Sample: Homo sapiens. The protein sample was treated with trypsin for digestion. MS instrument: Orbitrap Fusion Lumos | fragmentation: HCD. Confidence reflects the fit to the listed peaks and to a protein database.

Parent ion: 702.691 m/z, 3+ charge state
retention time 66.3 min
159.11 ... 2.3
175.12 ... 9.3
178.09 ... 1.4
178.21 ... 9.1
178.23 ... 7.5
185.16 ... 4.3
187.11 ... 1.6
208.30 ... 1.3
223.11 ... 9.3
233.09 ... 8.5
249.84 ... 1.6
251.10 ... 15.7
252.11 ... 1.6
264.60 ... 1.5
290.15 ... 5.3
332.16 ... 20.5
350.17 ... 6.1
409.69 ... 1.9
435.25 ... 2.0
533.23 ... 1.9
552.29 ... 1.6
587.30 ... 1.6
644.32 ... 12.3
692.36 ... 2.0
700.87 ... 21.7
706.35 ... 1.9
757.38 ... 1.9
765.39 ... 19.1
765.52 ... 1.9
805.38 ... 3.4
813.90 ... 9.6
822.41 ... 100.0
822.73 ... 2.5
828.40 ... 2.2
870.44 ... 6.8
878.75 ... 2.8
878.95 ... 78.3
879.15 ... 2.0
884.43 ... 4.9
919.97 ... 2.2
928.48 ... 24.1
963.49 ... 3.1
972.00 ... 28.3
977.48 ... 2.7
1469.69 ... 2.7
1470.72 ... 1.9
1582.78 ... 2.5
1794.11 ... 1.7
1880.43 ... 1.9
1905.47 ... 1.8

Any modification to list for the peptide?
Yes. The peptide carries the following: a diglycine remnant of ubiquitin on K9.

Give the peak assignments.
159.11 [internal SV-CO], 175.12 [y(1)], 187.11 [internal SV], 223.11 [a(2)], 233.09 [b(2)-H2O], 251.10 [b(2)], 290.15 [y(2)], 332.16 [b(3)-H2O], 350.17 [b(3)], 409.69 [y(6) 2+], 533.23 [y(4)], 587.30 [y(8) 2+], 644.32 [y(9) 2+], 700.87 [y(10) 2+], 765.39 [y(11) 2+], 813.90 [y(12)-NH3 2+], 822.41 [y(12) 2+], 870.44 [y(13)-NH3 2+], 878.95 [y(13) 2+], 919.97 [y(14)-NH3 2+], 928.48 [y(14) 2+], 963.49 [y(15)-NH3 2+], 972.00 [y(15) 2+]

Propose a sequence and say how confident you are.
YSVINEINK(+114.04)IRENEDR - secure

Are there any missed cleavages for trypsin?
1, located after R11.